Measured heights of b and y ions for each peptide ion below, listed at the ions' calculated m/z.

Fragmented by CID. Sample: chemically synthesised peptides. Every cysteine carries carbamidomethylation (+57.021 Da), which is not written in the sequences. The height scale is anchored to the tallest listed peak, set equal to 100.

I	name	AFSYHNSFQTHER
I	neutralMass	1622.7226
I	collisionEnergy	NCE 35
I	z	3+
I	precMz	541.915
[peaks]
[1183.517,1] [b10+]
[1082.469,1] [b9+]
[1018.470,2] [y8+]
[954.410,2] [b8+]
[904.427,1] [y7+]
[817.395,1] [y6+]
[807.342,2] [b7+]
[776.850,6] [y12++]
[725.313,3] [b12++]
[720.310,1] [b6+]
[703.316,100] [y11++]
[670.327,9] [y5+]
[660.791,1] [b11++]
[659.800,17] [y10++]
[606.267,2] [b5+]
[592.262,1] [b10++]
[578.268,22] [y9++]
[542.268,1] [y4+]
[509.739,6] [y8++]
[477.709,1] [b8++]
[469.208,29] [b4+]
[452.717,1] [y7++]
[441.220,5] [y3+]
[409.201,1] [y6++]
[335.667,1] [y5++]
[306.145,2] [b3+]
[304.162,2] [y2+]
[271.638,1] [y4++]
[221.114,1] [y3++]
[219.113,6] [b2+]
[175.119,2] [y1+]
//

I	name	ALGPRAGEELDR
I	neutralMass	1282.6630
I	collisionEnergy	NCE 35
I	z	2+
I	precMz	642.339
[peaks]
[1109.559,100] [b11+]
[1099.549,1] [y10+]
[1042.528,1] [y9+]
[994.532,12] [b10+]
[945.475,1] [y8+]
[881.448,41] [b9+]
[789.374,27] [y7+]
[752.405,33] [b8+]
[718.337,19] [y6+]
[661.315,2] [y5+]
[623.362,4] [b7+]
[606.820,4] [y11++]
[566.341,3] [b6+]
[555.283,2] [b11++]
[550.278,9] [y10++]
[532.273,29] [y4+]
[521.767,5] [y9++]
[495.304,7] [b5+]
[473.241,1] [y8++]
[441.227,1] [b9++]
[403.230,23] [y3+]
[395.190,1] [y7++]
[339.203,1] [b4+]
[312.185,1] [b7++]
[290.146,2] [y2+]
[242.150,1] [b3+]
[185.128,1] [b2+]
//

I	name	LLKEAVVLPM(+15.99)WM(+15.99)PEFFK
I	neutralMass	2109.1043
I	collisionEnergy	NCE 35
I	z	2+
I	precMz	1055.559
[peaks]
[1964.006,1] [b16+]
[1883.943,1] [y15+]
[1816.938,2] [b15+]
[1755.849,3] [y14+]
[1669.869,1] [b14+]
[1626.806,4] [y13+]
[1555.769,7] [y12+]
[1540.827,1] [b13+]
[1456.700,23] [y11+]
[1443.774,9] [b12+]
[1357.632,43] [y10+]
[1296.738,2] [b11+]
[1244.548,100] [y9+]
[1147.495,1] [y8+]
[1110.659,2] [b10+]
[1000.460,3] [y7+]
[999.017,1] [y16++]
[963.624,2] [b9+]
[942.475,7] [y15++]
[908.972,1] [b15++]
[878.428,1] [y14++]
[866.571,67] [b8+]
[835.438,1] [b14++]
[814.380,3] [y6+]
[813.907,1] [y13++]
[778.388,1] [y12++]
[770.917,1] [b13++]
[753.487,27] [b7+]
[728.854,1] [y11++]
[722.391,1] [b12++]
[679.320,1] [y10++]
[667.345,12] [y5+]
[654.419,14] [b6+]
[574.251,1] [y8++]
[570.292,1] [y4+]
[555.350,4] [b5+]
[484.313,3] [b4+]
[482.315,1] [b9++]
[441.250,1] [y3+]
[355.270,1] [b3+]
[294.181,1] [y2+]
//

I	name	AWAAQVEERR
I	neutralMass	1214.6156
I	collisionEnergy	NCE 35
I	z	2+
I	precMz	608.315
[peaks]
[1041.511,34] [b9+]
[958.506,5] [y8+]
[887.469,4] [y7+]
[885.410,61] [b8+]
[816.432,2] [y6+]
[756.367,100] [b7+]
[688.374,4] [y5+]
[627.325,4] [b6+]
[589.305,9] [y4+]
[528.257,14] [b5+]
[521.259,11] [b9++]
[479.757,10] [y8++]
[460.263,19] [y3+]
[444.238,9] [y7++]
[408.720,7] [y6++]
[400.198,4] [b4+]
[331.220,15] [y2+]
[329.161,13] [b3+]
[258.124,11] [b2+]
[175.119,13] [y1+]
//

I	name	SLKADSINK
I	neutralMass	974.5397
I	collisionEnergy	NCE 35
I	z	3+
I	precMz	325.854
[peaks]
[715.398,1] [b7+]
[647.336,1] [y6+]
[602.314,9] [b6+]
[576.299,1] [y5+]
[515.282,9] [b5+]
[461.272,10] [y4+]
[444.761,22] [y8++]
[415.224,2] [b8++]
[400.255,2] [b4+]
[388.219,100] [y7++]
[374.240,14] [y3+]
[358.203,5] [b7++]
[329.218,1] [b3+]
[301.661,7] [b6++]
[288.653,3] [y5++]
[261.156,28] [y2+]
[258.145,15] [b5++]
[231.140,9] [y4++]
[201.123,22] [b2+]
[187.624,4] [y3++]
[165.113,1] [b3++]
[147.113,2] [y1+]
[131.081,1] [y2++]
//

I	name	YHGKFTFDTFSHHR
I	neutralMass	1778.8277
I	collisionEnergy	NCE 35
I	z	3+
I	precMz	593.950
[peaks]
[1468.664,1] [b12+]
[1331.605,1] [b11+]
[1294.596,1] [y10+]
[1244.573,1] [b10+]
[1147.528,1] [y9+]
[1097.505,1] [b9+]
[1046.480,1] [y8+]
[996.457,7] [b8+]
[899.412,3] [y7+]
[881.430,1] [b7+]
[808.889,3] [y13++]
[803.365,9] [b13++]
[784.385,7] [y6+]
[740.360,100] [y12++]
[734.836,5] [b12++]
[734.362,5] [b6+]
[711.849,6] [y11++]
[683.337,7] [y5+]
[666.306,1] [b11++]
[647.802,7] [y10++]
[633.314,2] [b5+]
[574.268,4] [y9++]
[549.256,5] [b9++]
[536.269,19] [y4+]
[498.732,5] [b8++]
[486.246,4] [b4+]
[450.210,3] [y7++]
[449.237,6] [y3+]
[441.219,2] [b7++]
[392.696,17] [y6++]
[367.685,1] [b6++]
[358.151,3] [b3+]
[342.172,2] [y5++]
[317.161,1] [b5++]
[312.178,6] [y2+]
[301.130,28] [b2+]
[268.638,3] [y4++]
[243.627,1] [b4++]
[225.122,1] [y3++]
[175.119,3] [y1+]
//

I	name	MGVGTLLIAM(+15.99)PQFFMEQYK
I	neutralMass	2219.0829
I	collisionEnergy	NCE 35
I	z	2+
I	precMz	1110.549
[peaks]
[1910.921,1] [b17+]
[1875.938,1] [y15+]
[1782.863,1] [b16+]
[1774.891,2] [y14+]
[1661.807,6] [y13+]
[1653.820,3] [b15+]
[1548.723,19] [y12+]
[1522.780,1] [b14+]
[1435.638,50] [y11+]
[1375.711,3] [b13+]
[1364.601,38] [y10+]
[1228.643,3] [b12+]
[1217.566,100] [y9+]
[1120.513,1] [y8+]
[1100.584,3] [b11+]
[1016.518,5] [y17++]
[1003.531,26] [b10+]
[992.455,7] [y7+]
[966.984,6] [y16++]
[938.473,1] [y15++]
[856.496,15] [b9+]
[845.386,9] [y6+]
[831.407,1] [y13++]
[785.459,12] [b8+]
[718.323,2] [y11++]
[698.318,10] [y5+]
[682.804,1] [y10++]
[672.375,10] [b7+]
[609.287,2] [y9++]
[567.277,7] [y4+]
[559.291,3] [b6+]
[446.207,1] [b5+]
[438.235,4] [y3+]
[345.159,1] [b4+]
[310.176,1] [y2+]
//

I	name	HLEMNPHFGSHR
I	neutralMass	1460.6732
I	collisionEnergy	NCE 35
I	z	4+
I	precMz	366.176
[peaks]
[859.388,1] [b7+]
[837.411,1] [y7+]
[740.359,1] [y6+]
[722.329,1] [b6+]
[625.276,6] [b5+]
[606.272,3] [y10++]
[603.300,9] [y5+]
[575.759,1] [b10++]
[541.751,7] [y9++]
[532.243,4] [b9++]
[511.233,18] [b4+]
[476.231,10] [y8++]
[456.231,7] [y4+]
[442.212,9] [y11+++]
[430.198,4] [b7++]
[429.861,4] [b11+++]
[419.209,57] [y7++]
[404.517,1] [y10+++]
[399.210,3] [y3+]
[384.175,1] [b10+++]
[380.193,13] [b3+]
[370.683,13] [y6++]
[355.164,9] [b9+++]
[336.157,1] [b8+++]
[317.823,4] [y8+++]
[313.142,2] [b5++]
[312.178,6] [y2+]
[302.154,9] [y5++]
[287.134,1] [b7+++]
[279.809,100] [y7+++]
[256.120,1] [b4++]
[251.150,13] [b2+]
[247.458,3] [y6+++]
[228.619,1] [y4++]
[201.771,1] [y5+++]
[200.109,1] [y3++]
[190.600,1] [b3++]
[175.119,4] [y1+]
[156.593,2] [y2++]
[152.749,1] [y4+++]
[126.079,1] [b2++]
//

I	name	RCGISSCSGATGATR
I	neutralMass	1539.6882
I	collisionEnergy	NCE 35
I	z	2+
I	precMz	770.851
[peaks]
[1384.594,100] [y14+]
[1366.584,48] [b14+]
[1265.536,32] [b13+]
[1224.564,68] [y13+]
[1194.499,38] [b12+]
[1167.542,19] [y12+]
[1137.478,68] [b11+]
[1054.458,46] [y11+]
[1036.430,73] [b10+]
[967.426,46] [y10+]
[965.393,46] [b9+]
[908.371,36] [b8+]
[880.394,30] [y9+]
[821.339,38] [b7+]
[720.363,53] [y8+]
[692.801,13] [y14++]
[683.796,20] [b14++]
[661.309,23] [b6+]
[633.331,70] [y7+]
[633.272,70] [b13++]
[597.753,18] [b12++]
[576.310,14] [y6+]
[574.277,22] [b5+]
[569.242,27] [b11++]
[527.733,38] [y11++]
[518.719,5] [b10++]
[505.273,31] [y5+]
[487.245,54] [b4+]
[484.217,8] [y10++]
[483.200,8] [b9++]
[411.173,5] [b7++]
[404.225,29] [y4+]
[374.160,4] [b3+]
[347.204,4] [y3+]
[317.169,6] [y7++]
[317.139,6] [b2+]
[276.167,11] [y2+]
//

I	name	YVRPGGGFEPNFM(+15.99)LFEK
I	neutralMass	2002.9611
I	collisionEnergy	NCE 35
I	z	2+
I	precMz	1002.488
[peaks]
[1857.863,5] [b16+]
[1840.905,1] [y16+]
[1741.837,1] [y15+]
[1728.820,12] [b15+]
[1585.736,15] [y14+]
[1581.752,15] [b14+]
[1488.683,1] [y13+]
[1468.668,11] [b13+]
[1431.661,1] [y12+]
[1374.640,3] [y11+]
[1321.632,22] [b12+]
[1317.618,1] [y10+]
[1174.564,12] [b11+]
[1170.550,3] [y9+]
[1060.521,4] [b10+]
[1041.507,39] [y8+]
[963.468,100] [b9+]
[944.455,3] [y7+]
[929.435,34] [b16++]
[920.956,6] [y16++]
[871.422,14] [y15++]
[864.914,10] [b15++]
[834.426,12] [b8+]
[830.412,9] [y6+]
[793.371,4] [y14++]
[791.380,16] [b14++]
[744.845,1] [y13++]
[734.838,13] [b13++]
[716.334,1] [y12++]
[687.357,4] [b7+]
[683.343,7] [y5+]
[661.320,5] [b12++]
[659.313,1] [y10++]
[630.336,4] [b6+]
[587.786,1] [b11++]
[573.314,2] [b5+]
[536.308,11] [y4+]
[521.257,2] [y8++]
[482.238,1] [b9++]
[423.224,16] [y3+]
[419.240,18] [b3+]
[417.716,1] [b8++]
//

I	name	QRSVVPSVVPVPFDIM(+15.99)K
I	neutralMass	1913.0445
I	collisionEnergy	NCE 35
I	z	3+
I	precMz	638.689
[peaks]
[1620.911,1] [b15+]
[1344.723,1] [y12+]
[1247.670,1] [y11+]
[1160.638,1] [y10+]
[1148.679,2] [b11+]
[1061.570,2] [y9+]
[1049.610,1] [b10+]
[962.502,100] [y8+]
[952.557,45] [b9+]
[893.500,3] [y16++]
[884.477,5] [b16++]
[865.449,6] [y7+]
[853.489,24] [b8+]
[815.450,2] [y15++]
[810.959,4] [b15++]
[771.934,4] [y14++]
[766.380,37] [y6+]
[754.421,5] [b7+]
[754.417,5] [b14++]
[722.399,3] [y13++]
[672.865,3] [y12++]
[669.328,3] [y5+]
[667.389,3] [b6+]
[624.339,15] [y11++]
[623.369,10] [b12++]
[580.823,2] [y10++]
[574.843,22] [b11++]
[570.336,9] [b5+]
[531.289,11] [y9++]
[525.309,14] [b10++]
[522.259,1] [y4+]
[481.754,91] [y8++]
[476.782,87] [b9++]
[471.267,1] [b4+]
[433.228,1] [y7++]
[427.248,45] [b8++]
[407.232,1] [y3+]
[383.694,9] [y6++]
[377.714,2] [b7++]
[372.199,1] [b3+]
[335.167,1] [y5++]
[334.198,1] [b6++]
[294.148,1] [y2+]
[285.167,1] [b2+]
[236.137,1] [b4++]
[204.120,1] [y3++]
//